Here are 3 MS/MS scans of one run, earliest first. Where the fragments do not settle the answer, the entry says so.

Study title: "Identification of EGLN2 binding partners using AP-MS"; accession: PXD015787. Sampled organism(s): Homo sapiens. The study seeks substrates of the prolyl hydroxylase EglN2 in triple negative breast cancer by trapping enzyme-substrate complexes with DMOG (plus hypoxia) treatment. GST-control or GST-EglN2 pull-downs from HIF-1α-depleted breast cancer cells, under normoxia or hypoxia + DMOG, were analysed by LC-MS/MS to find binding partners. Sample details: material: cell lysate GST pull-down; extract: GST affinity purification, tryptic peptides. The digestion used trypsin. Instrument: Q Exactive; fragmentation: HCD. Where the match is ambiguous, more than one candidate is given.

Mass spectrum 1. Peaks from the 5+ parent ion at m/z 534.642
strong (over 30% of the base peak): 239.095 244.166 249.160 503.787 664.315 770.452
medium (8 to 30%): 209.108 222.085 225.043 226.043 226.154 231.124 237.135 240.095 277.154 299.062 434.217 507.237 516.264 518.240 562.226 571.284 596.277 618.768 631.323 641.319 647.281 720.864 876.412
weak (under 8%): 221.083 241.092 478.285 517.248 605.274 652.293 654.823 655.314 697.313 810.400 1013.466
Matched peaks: 516.264 y9++ | 596.277 y10++ +C[+57.0215] | 237.135 b2 +VH | 562.226 b9++ | 618.768 b10++ +L
Suggested sequence: VHKEC[+57.0215]C[+57.0215]HGDLLEC[+57.0215]AD[+57.0215]DRADLAK
Match probability: 0.10
Alternatives: VHKEC[+57.0215]C[+57.0215]HGDLLEC[+57.0215]ADD[+57.0215]RADLAK [0.10]; VHKEC[+57.0215]C[+57.0215]HGDLLEC[+57.0215]ADDRAD[+57.0215]LAK [0.10]
Neutral mass: 2668.174 Da

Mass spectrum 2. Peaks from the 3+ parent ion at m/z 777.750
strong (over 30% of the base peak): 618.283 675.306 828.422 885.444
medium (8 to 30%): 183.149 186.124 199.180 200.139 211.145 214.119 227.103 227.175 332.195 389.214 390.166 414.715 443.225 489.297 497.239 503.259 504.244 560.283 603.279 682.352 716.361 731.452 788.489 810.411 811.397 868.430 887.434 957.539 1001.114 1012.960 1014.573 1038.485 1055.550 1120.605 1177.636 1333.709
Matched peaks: -
Suggested sequence: no reliable match
Neutral mass: 2330.228 Da

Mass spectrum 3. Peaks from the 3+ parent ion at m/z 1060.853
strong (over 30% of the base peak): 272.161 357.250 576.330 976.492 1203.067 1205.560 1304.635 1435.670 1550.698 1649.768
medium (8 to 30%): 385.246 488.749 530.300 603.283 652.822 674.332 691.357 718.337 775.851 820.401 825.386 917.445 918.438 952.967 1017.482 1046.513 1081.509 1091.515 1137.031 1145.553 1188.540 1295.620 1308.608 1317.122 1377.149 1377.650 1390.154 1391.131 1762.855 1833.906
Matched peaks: 576.330 y4 | 691.357 y5 +D | 820.401 y6 +E | 976.492 y8 +GV | 488.749 y8++ | 1091.515 y9 +D | 1205.560 y10 +N | 603.283 y10++ | 1304.635 y11 +V | 652.822 y11++ | 1435.670 y12 +M | 718.337 y12++ | 1550.698 y13 +D | 775.851 y13++ | 1649.768 y14 +V | 825.386 y14++ | 1762.855 y15 +L | 1833.906 y16 +A | 917.445 y16++ | 952.967 y17++ +A | 1017.482 y18++ +E | 1081.509 y19++ +Q | 1145.553 y20++ +Q | 1203.067 y21++ +D | 1317.122 y23++ +GK[+43.0058] | 272.161 b3 +TLG | 385.246 b4 +L | 674.332 b12++ | 1188.540 y10-NH3 | 1137.031 y20-NH3++ | 1308.608 y23-NH3++ | 1390.154 y24-NH3++ | 530.300 b5-H2O | 357.250 a4
Suggested sequence: TLGLYGK[+43.0058]DQQEAALVDMVNDGVEDLRC[+57.0215]K
Match probability: 0.90
Chemical formula: C133H218N38O48S2
Theoretical neutral mass: 3179.5227 Da
Protein's organism: Homo sapiens
Neutral mass: 3179.537 Da